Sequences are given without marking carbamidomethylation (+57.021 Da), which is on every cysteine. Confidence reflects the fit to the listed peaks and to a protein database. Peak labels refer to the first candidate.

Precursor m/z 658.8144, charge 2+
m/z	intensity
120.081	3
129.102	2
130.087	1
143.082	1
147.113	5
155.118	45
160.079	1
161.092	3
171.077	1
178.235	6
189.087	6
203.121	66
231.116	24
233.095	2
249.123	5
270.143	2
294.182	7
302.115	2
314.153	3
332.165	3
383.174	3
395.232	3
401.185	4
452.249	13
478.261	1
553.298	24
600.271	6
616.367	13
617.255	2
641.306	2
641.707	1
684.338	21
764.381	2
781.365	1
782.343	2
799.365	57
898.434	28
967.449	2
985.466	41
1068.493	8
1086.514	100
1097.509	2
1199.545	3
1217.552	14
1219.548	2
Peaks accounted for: 147.113 = y1, 294.182 = y2, 395.232 = y3, 452.249 = y4, 553.298 = y5, 684.338 = y6, 799.365 = y7, 898.434 = y8, 985.466 = y9, 1086.514 = y10, 1217.552 = y11, 231.116 = b2, 332.165 = b3, 129.102 = y1-H2O, 130.087 = y1-NH3, 782.343 = y7-NH3, 967.449 = y9-H2O, 1068.493 = y10-H2O, 1199.545 = y11-H2O, 600.271 = y11-H2O++, 314.153 = b3-H2O, 401.185 = b4-H2O, 203.121 = a2, 161.092 = internal TS-CO, 171.077 = internal TS-H2O, 189.087 = internal TS, 233.095 = internal MT, 249.123 = internal TF, 120.081 = imm(F)
Possible identities:
1) VMTSVDMTGTFK (99%)
Modified residues: none
Chemical formula: C56H93N13O19S2
Monoisotopic mass: 1315.6152 Da
Error: -0.7 ppm
Bond coverage: 11 of 11
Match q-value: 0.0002
From protein: Very long-chain fatty acid transport protein (LOC113501233, A0A7E5WBP1)
Protein positions: 645-656
Protein's organism: Trichoplusia ni
Stretches of unproven order: none

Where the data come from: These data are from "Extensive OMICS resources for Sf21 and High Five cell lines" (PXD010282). Species listed for the study: Spodoptera frugiperda and Trichoplusia ni. Sample conditions: strain: High Five; material: cells; extract: tryptic peptides, high pH reversed-phase prefractionated; method: MaxQuant Andromeda peak list, HCD FTMS. The sample was digested using trypsin. Peaks come from MaxQuant's processed lists, in which most multiply charged fragments are given as 1+.